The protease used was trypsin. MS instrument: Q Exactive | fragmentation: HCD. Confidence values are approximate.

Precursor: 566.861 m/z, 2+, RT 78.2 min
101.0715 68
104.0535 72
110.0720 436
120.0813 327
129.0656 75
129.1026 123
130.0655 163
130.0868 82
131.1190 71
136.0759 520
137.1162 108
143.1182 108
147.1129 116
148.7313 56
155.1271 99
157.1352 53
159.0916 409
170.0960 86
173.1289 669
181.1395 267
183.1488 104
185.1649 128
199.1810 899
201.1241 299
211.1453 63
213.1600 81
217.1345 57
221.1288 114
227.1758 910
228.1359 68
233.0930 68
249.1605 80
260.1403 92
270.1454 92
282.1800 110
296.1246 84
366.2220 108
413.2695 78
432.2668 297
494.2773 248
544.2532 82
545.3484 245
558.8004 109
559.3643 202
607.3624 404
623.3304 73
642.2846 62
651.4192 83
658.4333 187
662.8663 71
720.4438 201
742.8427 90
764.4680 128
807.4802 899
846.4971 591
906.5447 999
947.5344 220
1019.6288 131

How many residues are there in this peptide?
A total of 10 residues.

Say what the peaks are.
m/z 181.1395: y1
m/z 366.2220: y3
m/z 494.2773: y4
m/z 607.3624: y5
m/z 720.4438: y6
m/z 807.4802: y7
m/z 906.5447: y8
m/z 1019.6288: y9
m/z 227.1758: b2
m/z 199.1810: a2
m/z 173.1289: SL-CO internal
m/z 185.1649: LV-CO internal
m/z 201.1241: SL internal
m/z 213.1600: LV internal
m/z 101.0715: imm. Q

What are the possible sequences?
ILVSLLQANR(+6)
Estimated confidence: 99%

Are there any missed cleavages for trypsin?
Zero missed sites.

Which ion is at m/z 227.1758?
That's b2 at m/z 227.1758, in other words the first 2 residues (IL), charge 1+.

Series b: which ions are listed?
b2.